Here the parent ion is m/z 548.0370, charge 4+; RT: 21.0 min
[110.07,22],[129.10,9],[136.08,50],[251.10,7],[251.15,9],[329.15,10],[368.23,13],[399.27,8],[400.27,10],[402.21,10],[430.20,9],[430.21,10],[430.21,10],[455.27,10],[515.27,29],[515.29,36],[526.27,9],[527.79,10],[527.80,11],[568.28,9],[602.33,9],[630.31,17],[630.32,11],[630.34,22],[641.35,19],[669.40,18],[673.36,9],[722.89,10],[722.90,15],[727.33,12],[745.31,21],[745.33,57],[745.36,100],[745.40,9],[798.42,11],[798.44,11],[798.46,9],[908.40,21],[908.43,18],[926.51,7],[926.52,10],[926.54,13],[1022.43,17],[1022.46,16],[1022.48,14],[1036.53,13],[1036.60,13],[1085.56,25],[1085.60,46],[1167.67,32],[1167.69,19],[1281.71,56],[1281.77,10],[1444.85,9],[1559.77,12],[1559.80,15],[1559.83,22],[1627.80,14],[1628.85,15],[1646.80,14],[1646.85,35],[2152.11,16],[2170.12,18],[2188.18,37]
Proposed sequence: DGRTLSDYNIQKESTLHLV (very high)
Molecular formula: C94H153N27O33
Calculated monoisotopic mass: 2188.1124 Da
Share of listed intensity explained: 46%
Order not shown by the fragments: D1-R3, S14-L16, H17-L18
Fragment ions: 368.23 (y3) | 669.40 (y6) | 798.44 (y7) | 926.52 (y8) | 527.80 (y9++) | 1167.67 (y10) | 1281.71 (y11) | 641.35 (y11++) | 722.89 (y12++) | 1559.80 (y13) | 1646.85 (y14) | 329.15 (b3) | 430.21 (b4) | 630.32 (b6) | 745.36 (b7) | 908.40 (b8) | 1022.46 (b9) | 568.28 (b10++) | 1036.53 (b18++) | 1036.60 (y9-H2O) | 1628.85 (y14-H2O) | 727.33 (b7-H2O) | 402.21 (a4) | 602.33 (a6) | 110.07 (immonium H) | 136.08 (immonium Y)

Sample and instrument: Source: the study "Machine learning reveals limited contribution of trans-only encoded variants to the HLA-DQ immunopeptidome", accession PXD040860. organism=Homo sapiens. Experimental condition: run type: fraction series; strain: IHW09023; material: HLA-homozygous B lymphoblastoid cells; medium: RPMI with 15% fetal bovine serum and sodium pyruvate; extract: HLA-DQ-bound peptides (SPVL3 antibody affinity eluate); fraction: RP-HPLC fraction 21. Digestion: none; peptides measured without protease treatment. Acquisition was done on TripleTOF 5600.